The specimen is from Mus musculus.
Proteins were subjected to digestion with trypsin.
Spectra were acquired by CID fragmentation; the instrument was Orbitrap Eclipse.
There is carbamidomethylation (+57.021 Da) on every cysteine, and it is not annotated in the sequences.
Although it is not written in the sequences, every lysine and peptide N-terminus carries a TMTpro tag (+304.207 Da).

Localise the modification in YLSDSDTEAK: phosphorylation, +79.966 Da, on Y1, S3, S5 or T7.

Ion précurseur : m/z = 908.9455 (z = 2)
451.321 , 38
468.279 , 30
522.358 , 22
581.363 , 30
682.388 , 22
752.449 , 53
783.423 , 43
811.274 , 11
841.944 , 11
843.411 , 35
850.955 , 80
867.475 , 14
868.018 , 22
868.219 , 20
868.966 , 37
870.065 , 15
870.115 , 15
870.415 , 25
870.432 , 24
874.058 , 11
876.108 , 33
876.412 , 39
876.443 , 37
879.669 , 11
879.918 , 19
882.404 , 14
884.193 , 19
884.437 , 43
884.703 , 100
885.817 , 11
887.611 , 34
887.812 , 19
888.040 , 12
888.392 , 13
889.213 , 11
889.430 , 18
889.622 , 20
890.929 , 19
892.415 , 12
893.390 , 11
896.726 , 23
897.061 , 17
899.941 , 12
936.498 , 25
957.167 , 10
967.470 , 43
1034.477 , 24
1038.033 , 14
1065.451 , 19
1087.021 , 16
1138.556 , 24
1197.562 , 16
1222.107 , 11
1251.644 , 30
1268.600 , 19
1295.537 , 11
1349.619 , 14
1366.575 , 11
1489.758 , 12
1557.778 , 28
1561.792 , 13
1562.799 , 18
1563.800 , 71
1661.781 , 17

Looking at b4 at 783.423 and y6 at 1034.477, the match is with S5, not with S3. The site that agrees with y4 at 752.449, y5 at 867.475 and b6 at 1065.451 is S5 and not T7. S5 accounts for b1 at 468.279, b2 at 581.363 and b4 at 783.423, which Y1 cannot do. Assigned site S5: YLSDS[+79.9663]DTEAK.

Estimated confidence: 99%
Fragment matches: y1 451.321 | y2 522.358 | y4 752.449 | y5 867.475 | y6 1034.477 | y9 1349.619 | b1 468.279 | b2 581.363 | b4 783.423 | b6 1065.451 | b8 1295.537 | b9 1366.575 | y6-H3PO4 936.498 | y8-H3PO4 1138.556 | y9-H3PO4 1251.644 | b6-H3PO4 967.470 | b8-H3PO4 1197.562 | b9-H3PO4 1268.600 | parent-H2O++ 899.941